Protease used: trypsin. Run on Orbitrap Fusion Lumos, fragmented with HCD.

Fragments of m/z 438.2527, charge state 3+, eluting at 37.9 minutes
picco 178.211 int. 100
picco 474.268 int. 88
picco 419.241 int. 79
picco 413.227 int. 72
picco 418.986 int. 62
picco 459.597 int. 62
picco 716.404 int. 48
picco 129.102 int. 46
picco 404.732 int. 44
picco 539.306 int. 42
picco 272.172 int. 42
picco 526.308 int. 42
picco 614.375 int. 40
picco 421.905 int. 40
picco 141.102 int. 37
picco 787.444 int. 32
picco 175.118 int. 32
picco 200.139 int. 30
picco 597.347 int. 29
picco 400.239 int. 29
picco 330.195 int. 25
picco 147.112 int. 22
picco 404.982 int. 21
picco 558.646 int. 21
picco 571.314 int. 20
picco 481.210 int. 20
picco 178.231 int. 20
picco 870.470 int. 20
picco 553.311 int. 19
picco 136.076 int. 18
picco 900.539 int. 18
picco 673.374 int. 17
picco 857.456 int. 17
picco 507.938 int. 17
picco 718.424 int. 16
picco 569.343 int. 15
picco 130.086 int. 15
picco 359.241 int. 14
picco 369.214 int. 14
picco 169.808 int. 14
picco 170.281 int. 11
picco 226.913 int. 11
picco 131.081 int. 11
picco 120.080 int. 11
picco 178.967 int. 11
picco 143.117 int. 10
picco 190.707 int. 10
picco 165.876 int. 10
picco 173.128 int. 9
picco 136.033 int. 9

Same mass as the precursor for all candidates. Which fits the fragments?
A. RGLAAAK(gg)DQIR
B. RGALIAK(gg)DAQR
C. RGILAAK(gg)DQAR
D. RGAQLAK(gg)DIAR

D (RGAQLAK(gg)DIAR). b and y ions matched: 1 for A, 1 for B, 1 for C and 8 for D.

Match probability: 99%
Peak annotations: 175.118 (y1+) | 359.241 (y3+) | 474.268 (y4+) | 716.404 (y5+) | 787.444 (y6+) | 413.227 (b4+) | 526.308 (b5+) | 597.347 (b6+)